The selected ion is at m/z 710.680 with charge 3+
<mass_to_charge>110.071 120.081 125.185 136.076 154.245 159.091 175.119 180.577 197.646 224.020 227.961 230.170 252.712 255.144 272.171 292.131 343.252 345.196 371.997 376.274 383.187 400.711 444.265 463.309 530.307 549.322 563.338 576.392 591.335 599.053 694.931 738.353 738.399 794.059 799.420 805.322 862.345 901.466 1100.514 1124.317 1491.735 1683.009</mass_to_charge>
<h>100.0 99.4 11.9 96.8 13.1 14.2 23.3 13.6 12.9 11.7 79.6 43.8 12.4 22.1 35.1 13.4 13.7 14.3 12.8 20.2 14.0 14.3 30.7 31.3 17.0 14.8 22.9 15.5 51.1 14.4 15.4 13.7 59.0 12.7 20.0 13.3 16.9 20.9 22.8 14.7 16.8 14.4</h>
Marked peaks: {"175.119": "y1 +R", "272.171": "y2 +P", "799.420": "y6", "1100.514": "y9 +ADD", "345.196": "b1 +(tmt)-D", "444.265": "b2 +V", "591.335": "b3 +F", "738.399": "b4 +F", "901.466": "b5 +Y", "255.144": "y2-NH3", "530.307": "y4-H2O", "563.338": "a3", "292.131": "int YQ", "110.071": "imm(H)", "120.081": "imm(F)", "136.076": "imm(Y)", "230.170": "intact tag"}
Hits: {"(tmt)-DVFFYQADDNHYIPR at M+1": "fairly confident"}
Modifications: a TMT 6/10/11-plex tag on the N-terminus
Elemental formula: C96[13C]4H138N23[15N]O28
Matched intensity: 61%
Bond coverage: 9 of 14
Observed mass: 2129.018 Da (M+1 peak)

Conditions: Organism of origin: Drosophila melanogaster. Proteins were subjected to digestion with trypsin. MS2 spectra: HCD, acquired on Orbitrap Fusion.